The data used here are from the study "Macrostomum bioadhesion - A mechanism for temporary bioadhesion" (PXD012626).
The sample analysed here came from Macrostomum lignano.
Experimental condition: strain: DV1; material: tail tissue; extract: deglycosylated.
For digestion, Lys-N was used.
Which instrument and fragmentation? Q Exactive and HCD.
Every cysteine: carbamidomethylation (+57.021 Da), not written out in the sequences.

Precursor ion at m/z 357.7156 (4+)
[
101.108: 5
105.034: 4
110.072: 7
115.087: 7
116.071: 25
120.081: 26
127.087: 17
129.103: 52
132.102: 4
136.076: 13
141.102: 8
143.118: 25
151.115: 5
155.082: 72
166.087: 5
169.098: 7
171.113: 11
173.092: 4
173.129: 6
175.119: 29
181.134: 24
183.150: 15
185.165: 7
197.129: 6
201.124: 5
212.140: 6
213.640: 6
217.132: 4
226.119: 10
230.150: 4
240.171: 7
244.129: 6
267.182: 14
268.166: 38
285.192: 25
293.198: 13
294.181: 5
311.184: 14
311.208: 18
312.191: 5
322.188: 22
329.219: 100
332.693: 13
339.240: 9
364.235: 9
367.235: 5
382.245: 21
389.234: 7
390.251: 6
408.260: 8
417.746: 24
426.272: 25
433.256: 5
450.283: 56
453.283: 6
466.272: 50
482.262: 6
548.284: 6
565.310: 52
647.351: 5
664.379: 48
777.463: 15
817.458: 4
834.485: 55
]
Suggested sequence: KTVPAPGLVDKFR
Certainty: secure
Other candidates: n/a
Modified residues: none | Molecular formula: C66H110N18O17 | Observed mass: 1426.833 Da
Peak identities: 329.22 b_3, 155.08 internal PG, 450.28 y_3, 834.49 y_7, 565.31 y_4, 466.27 y_8++, 664.38 y_5, 268.17 internal VPA, 175.12 y_1, 120.08 imm F, 143.12 internal GL-CO, 426.27 b_4, 417.75 y_7++, 322.19 y_2, 311.21 b_3-H2O, 127.09 internal PG-CO, 777.46 y_6, 311.18 y_8+++, 332.69 y_5++, 171.11 internal GL, 226.12 internal APG, 141.10 internal PA-CO, 408.26 b_4-H2O, 389.23 y_6++, 169.10 internal PA, 244.13 internal DK, 482.26 internal PGLVD, 213.64 b_4++, 173.13 internal TV-CO, 548.28 y_4-NH3, 212.14 b_2-H2O, 197.13 internal VP, 312.19 b_3-NH3, 367.24 internal PGLV, 433.26 y_3-NH3, 101.11 a_1, 647.35 y_5-NH3, 201.12 internal TV, 230.15 b_2, 817.46 y_7-NH3, 217.13 y_3-NH3++